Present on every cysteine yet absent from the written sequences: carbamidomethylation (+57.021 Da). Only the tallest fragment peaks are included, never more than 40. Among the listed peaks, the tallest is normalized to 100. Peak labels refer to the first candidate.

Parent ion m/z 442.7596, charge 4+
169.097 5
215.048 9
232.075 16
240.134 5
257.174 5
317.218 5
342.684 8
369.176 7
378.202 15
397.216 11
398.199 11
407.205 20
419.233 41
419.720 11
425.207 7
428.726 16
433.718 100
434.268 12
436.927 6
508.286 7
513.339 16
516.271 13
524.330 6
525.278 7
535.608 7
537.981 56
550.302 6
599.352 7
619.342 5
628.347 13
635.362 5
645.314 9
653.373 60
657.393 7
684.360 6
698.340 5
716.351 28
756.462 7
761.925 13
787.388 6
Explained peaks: y5²⁺ at 257.174 | y3 at 317.218 | internal GDPV at 369.176 | b13³⁺ at 419.233 | y9-NH3²⁺ at 428.726 | b16³⁺ at 508.286 | y5 at 513.339 | y16³⁺ at 537.981 | b13-H2O²⁺ at 619.342 | b13²⁺ at 628.347 | b16²⁺ at 761.925
Call: GVVRAGAKRSTGDPVAVK (weak, 60%)
Measured neutral mass: 1767.009 Da

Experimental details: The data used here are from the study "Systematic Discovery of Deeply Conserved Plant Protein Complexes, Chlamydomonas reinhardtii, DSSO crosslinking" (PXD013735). Sample from Chlamydomonas reinhardtii. Recorded for this sample: run type: fraction series; strain: UTEX 90; material: whole-cell native extract; treatment: DSSO crosslinking (0.5 mM, 1 hour); extract: size exclusion chromatography fraction of native extract; fraction: SEC fraction 13. For digestion, chymotrypsin was used. How were the spectra acquired? On Orbitrap Fusion Lumos, using CID.